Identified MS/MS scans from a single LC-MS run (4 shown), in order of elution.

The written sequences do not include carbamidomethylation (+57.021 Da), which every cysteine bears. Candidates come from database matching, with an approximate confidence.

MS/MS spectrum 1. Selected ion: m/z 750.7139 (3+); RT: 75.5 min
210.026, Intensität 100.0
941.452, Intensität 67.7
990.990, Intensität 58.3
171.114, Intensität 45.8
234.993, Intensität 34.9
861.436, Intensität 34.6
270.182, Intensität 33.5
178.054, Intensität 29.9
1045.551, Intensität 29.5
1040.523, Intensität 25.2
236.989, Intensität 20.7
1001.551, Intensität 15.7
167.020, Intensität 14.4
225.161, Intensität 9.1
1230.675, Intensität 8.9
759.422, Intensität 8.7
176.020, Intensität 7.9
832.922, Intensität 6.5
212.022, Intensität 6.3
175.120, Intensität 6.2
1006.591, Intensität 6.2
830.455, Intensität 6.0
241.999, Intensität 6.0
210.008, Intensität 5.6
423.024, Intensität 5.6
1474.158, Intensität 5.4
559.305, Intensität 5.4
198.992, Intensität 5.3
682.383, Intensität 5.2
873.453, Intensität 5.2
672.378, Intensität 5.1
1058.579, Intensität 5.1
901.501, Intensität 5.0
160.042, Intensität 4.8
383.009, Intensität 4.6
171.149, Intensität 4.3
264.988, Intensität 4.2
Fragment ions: 171.114 b2 | 175.120 y1 | 270.182 b3 | 559.305 y6 | 672.378 y7 | 759.422 y8 | 830.455 y9 | 832.922 y18 2+ | 861.436 y19 2+ | 901.501 y10 | 941.452 y20 2+ | 990.990 y21 2+ | 1040.523 y22 2+ | 1045.551 y12 | 1230.675 y14
Ranked matches:
#1 VAVVCGYGDVGKGSAASLQGAGAR (0.99)
PTMs: only the fixed ones
Matched intensity: 53%
Cleavages seen: 13 of 23
Order not fixed by the main ion series: V1-A2, Y7-V10, G11-K12, G13-S14, Q19-A23

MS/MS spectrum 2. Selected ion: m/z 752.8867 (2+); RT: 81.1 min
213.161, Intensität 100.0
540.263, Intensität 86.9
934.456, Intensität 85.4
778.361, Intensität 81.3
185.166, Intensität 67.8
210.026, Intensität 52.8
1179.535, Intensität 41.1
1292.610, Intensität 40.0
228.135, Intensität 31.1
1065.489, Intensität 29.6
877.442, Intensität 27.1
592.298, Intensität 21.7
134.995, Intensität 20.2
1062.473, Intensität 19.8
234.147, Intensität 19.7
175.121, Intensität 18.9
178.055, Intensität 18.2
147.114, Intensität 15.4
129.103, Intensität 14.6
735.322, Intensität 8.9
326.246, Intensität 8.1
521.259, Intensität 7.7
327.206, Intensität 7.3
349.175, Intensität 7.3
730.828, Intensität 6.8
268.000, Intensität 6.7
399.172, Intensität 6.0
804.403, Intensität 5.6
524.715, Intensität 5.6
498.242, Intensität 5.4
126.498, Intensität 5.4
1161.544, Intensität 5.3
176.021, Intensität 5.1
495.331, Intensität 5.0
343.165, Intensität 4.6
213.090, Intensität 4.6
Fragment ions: 129.103 y1-H2O | 147.114 y1 | 185.166 a2 | 213.161 b2 | 228.135 LN internal | 234.147 y2 | 326.246 b3 | 327.206 VLN internal | 343.165 GVGE internal | 349.175 y3 | 521.259 y5 | 592.298 y6 | 778.361 y8 | 877.442 y9 | 934.456 y10 | 1065.489 y11 | 1179.535 y12 | 1292.610 y13
Ranked matches:
#1 IVLNMGVGEATADSK (0.99)
PTMs: none
Matched intensity: 68%
Cleavages seen: 11 of 14
Order not fixed by the main ion series: I1-V2, G8-E9, T11-A12

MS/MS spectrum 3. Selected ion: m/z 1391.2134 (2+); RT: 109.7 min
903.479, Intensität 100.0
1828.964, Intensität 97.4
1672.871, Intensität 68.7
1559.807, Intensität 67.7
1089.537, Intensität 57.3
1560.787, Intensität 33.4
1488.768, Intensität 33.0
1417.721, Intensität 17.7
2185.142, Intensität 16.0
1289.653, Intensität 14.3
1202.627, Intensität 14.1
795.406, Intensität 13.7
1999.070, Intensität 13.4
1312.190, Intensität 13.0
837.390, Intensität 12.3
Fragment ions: 837.390 b9-NH3 | 903.479 y8 | 1089.537 y10 | 1202.627 y11 | 1289.653 y12 | 1312.190 y26 2+ | 1417.721 y13 | 1488.768 y14 | 1559.807 y15 | 1672.871 y16 | 1828.964 y18 | 1999.070 y20 | 2185.142 y22
Ranked matches:
#1 GTPVNQGEAVGVIAAQSIGEPGTQLTMR (0.90)
PTMs: none
Matched intensity: 92%
Cleavages seen: 12 of 27
Order not fixed by the main ion series: G1-T2, P3-Q6, G7-E8, A9-V10, G11-V12, G19-E20, P21-R28

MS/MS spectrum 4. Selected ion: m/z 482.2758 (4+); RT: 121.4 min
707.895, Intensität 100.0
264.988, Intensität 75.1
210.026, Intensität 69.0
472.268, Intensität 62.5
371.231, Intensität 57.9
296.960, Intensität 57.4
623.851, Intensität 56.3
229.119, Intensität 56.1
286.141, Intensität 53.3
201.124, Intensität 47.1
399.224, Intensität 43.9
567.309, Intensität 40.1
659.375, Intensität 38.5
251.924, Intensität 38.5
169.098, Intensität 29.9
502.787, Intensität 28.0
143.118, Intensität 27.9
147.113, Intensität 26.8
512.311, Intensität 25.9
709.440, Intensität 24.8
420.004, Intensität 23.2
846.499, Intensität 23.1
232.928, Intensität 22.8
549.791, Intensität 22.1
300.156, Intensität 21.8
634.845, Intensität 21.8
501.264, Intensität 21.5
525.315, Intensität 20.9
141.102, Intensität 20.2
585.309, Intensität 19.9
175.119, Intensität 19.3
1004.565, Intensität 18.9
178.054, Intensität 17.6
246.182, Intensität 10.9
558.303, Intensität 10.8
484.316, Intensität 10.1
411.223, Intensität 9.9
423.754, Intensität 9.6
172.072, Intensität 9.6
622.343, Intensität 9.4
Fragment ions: 141.102 PA-CO internal | 147.113 y1 | 169.098 PA internal | 201.124 a2 | 229.119 b2 | 246.182 y2 | 286.141 b3 | 300.156 EGI internal | 371.231 a4 | 399.224 b4 | 411.223 PALE internal | 423.754 y8 2+ | 472.268 y14 3+ | 484.316 a5 | 502.787 y10 2+ | 512.311 b5 | 525.315 y5 | 558.303 y11-H2O 2+ | 567.309 y11 2+ | 623.851 y12 2+ | 659.375 y13 2+ | 707.895 y14 2+ | 709.440 y7 | 846.499 y8 | 1004.565 y10
Ranked matches:
#1 VEGIIPALESAHAIAHAVK (0.99)
PTMs: none
Matched intensity: 65%
Cleavages seen: 13 of 18
Order not fixed by the main ion series: V1-E2, S10-A11, A13-I14, A15-A17

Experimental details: Protease: trypsin. The peptides were measured on Q Exactive.